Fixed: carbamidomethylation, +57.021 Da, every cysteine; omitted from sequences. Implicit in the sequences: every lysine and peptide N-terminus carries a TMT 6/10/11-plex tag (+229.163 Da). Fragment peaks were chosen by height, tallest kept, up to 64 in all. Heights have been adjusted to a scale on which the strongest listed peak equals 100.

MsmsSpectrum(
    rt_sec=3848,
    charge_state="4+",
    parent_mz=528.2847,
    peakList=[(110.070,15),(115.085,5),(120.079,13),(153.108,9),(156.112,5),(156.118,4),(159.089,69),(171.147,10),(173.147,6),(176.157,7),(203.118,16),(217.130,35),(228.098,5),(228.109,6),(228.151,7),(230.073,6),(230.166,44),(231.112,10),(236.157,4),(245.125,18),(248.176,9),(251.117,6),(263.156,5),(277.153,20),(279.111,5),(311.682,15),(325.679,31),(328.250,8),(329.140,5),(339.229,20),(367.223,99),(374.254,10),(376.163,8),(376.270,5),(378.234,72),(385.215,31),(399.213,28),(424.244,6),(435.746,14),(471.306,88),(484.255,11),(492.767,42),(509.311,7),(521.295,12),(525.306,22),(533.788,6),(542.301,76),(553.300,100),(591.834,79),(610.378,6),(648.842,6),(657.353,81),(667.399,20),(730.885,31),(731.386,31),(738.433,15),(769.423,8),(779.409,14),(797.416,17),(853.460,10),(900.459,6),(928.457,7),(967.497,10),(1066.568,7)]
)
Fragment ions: none
Potential peptides: no reliable match
Precursor neutral mass: 2109.110 Da

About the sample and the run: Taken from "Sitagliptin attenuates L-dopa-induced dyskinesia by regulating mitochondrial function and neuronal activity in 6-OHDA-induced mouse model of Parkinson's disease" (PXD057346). This sample is of Mus musculus origin. Proteins were subjected to digestion with trypsin. Which instrument and fragmentation? Orbitrap Exploris 240 and HCD.